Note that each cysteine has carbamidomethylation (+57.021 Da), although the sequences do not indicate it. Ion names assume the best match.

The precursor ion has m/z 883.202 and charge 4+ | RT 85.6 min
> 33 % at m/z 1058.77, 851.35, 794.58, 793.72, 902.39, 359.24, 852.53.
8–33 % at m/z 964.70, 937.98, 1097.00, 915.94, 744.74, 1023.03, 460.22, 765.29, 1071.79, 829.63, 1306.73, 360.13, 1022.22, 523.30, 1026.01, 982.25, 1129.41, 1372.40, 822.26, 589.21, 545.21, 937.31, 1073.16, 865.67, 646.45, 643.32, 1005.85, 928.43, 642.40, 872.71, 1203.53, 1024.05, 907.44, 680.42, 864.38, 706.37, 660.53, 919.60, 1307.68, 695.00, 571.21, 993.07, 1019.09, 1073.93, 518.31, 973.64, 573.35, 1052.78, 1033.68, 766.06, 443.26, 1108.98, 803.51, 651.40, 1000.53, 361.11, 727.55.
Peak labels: 651.40 -> y11++, 851.35 -> y15++, 902.39 -> y16++ +T, 1306.73 -> y25++, 1372.40 -> y26++ +M, 460.22 -> b4, 864.38 -> b18++, 443.26 -> b4-NH3, 359.24 -> y3 or b3, 571.21 -> y5 or b6-NH3, 793.72 -> b16++ or y14++
Proposed sequence: NMITGAAQMDGAILVVAATDGPMPQ[Deamidated]THEHVLLAR [uncertain] / N[Deamidated]MITGAAQMDGAILVVAATDGPMPQTHEHVLLAR [outside chance]
The doubt is over which residue is modified.

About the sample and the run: The specimen is from Cutibacterium granulosum DSM 20700. Protease for the digest: trypsin. Tandem mass spectra were obtained on Orbitrap Fusion Lumos by means of CID fragmentation. The fragment scans are low resolution (about ±0.5 m/z).